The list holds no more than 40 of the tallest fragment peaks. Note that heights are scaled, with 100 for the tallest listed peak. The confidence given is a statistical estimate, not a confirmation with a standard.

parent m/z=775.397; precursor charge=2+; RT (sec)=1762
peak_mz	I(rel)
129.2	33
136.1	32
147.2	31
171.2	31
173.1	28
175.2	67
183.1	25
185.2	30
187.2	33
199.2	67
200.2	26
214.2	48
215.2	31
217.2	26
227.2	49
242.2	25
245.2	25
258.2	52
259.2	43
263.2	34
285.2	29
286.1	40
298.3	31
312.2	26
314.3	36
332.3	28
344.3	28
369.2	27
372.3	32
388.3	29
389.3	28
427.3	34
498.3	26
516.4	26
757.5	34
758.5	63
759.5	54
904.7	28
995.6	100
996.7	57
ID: LGNSQFLDDATLQK
Est. probability: 60%
Neutral mass: 1548.779 Da
What each peak is:
ion	m/z
y1-H2O	129.2
y1	147.2
b2	171.2
b3	285.2
a4	344.3
b4	372.3
y3	388.3

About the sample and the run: The material is from Apis mellifera. Experimental condition: material: hemocytes; extract: cell-surface tryptic shaving peptides. Digested with trypsin. Fragmentation: HCD; instrument: Orbitrap Exploris 240. Fragments were measured at unit resolution, so match them within 0.5 m/z.